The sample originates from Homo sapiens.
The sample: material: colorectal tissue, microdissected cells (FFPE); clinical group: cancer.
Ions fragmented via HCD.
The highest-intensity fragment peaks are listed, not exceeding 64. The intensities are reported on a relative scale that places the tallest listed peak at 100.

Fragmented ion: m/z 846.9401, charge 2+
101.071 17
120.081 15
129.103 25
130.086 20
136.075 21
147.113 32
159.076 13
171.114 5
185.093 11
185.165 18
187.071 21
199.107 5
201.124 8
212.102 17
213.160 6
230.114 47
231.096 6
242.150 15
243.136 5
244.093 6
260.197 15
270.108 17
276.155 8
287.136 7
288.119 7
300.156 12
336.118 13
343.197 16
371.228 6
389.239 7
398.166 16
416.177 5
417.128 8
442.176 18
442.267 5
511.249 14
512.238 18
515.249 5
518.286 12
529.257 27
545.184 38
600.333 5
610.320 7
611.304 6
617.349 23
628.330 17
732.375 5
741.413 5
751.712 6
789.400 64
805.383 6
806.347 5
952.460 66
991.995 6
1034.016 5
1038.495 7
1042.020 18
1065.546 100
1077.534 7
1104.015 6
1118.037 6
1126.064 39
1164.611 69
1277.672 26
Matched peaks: 147.113 [y1 +K] | 260.197 [y2 +L] | 389.239 [y3 +E] | 518.286 [y4 +E] | 617.349 [y5 +V] | 732.375 [y6 +D] | 789.400 [y7 +G] | 952.460 [y8 +Y] | 1065.546 [y9 +L] | 1164.611 [y10 +V] | 187.071 [b2 +GE] | 288.119 [b3 +T] | 416.177 [b4 +Q] | 529.257 [b5 +L] | 628.330 [b6 +V] | 741.413 [b7 +L] | 129.103 [y1-H2O] | 130.086 [y1-NH3] | 371.228 [y3-H2O] | 270.108 [b3-H2O] | 398.166 [b4-H2O] | 511.249 [b5-H2O] | 512.238 [b5-NH3] | 610.320 [b6-H2O] | 611.304 [b6-NH3] | 159.076 [a2] | 600.333 [a6] | 185.165 [internal LV-CO] | 212.102 [internal TQ-H2O] | 213.160 [internal LV] | 230.114 [internal TQ] | 231.096 [internal ET] | 242.150 [internal QL] | 336.118 [internal YGD] | 343.197 [internal TQL] | 442.267 [internal TQLV] | 101.071 [Imm-Q] | 136.075 [Imm-Y]
First choice: GETQLVLYGDVEELK [very strong]
Modifications: none; Calculated monoisotopic mass: 1691.8618 Da; Error: +2.3 ppm; Share of listed intensity explained: 74%; Protein match: Cytoskeleton-associated protein 4 (CKAP4, Q07065); Position in protein: 476-490; Organism: Homo sapiens; Residues the ladder does not order: G1-E2